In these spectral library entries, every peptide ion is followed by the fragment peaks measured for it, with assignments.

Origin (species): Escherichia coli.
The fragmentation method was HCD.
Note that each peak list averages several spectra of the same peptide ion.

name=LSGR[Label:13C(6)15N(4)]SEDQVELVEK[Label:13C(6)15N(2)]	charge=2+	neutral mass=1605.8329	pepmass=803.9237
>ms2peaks
[90.0948,928]
[101.0711,219] = immonium Q
[102.0550,276] = immonium E
[110.0713,594]
[129.1021,217]
[136.0754,185]
[137.1032,426]
[137.1162,999] = y1-H2O
[155.1267,487] = y1
[173.1282,180] = a2
[175.1186,270]
[183.1125,388] = b2-H2O
[185.1269,194]
[197.1282,198]
[201.1229,291] = b2
[212.1025,220]
[226.1179,215]
[229.1178,136] = internal VE
[242.1491,158]
[248.1480,222]
[266.1588,626] = y2-H2O
[270.1439,153]
[284.1692,325] = y2
[383.2370,189] = y3
[424.2535,131] = b4
[442.2098,184] = b8^2+
[477.7470,152]
[491.7441,140] = b9^2+
[755.3543,725] = b7
[822.4086,170]
[883.4122,538] = b8
[935.4899,132]
[954.4836,171] = a9
[982.4815,223] = b9
[1083.5280,225] = a10
[1111.5234,972] = b10
[1160.6035,266]
[1196.6110,204] = a11
[1224.6082,309] = b11
[1295.6793,231]
//
Match probability: 99%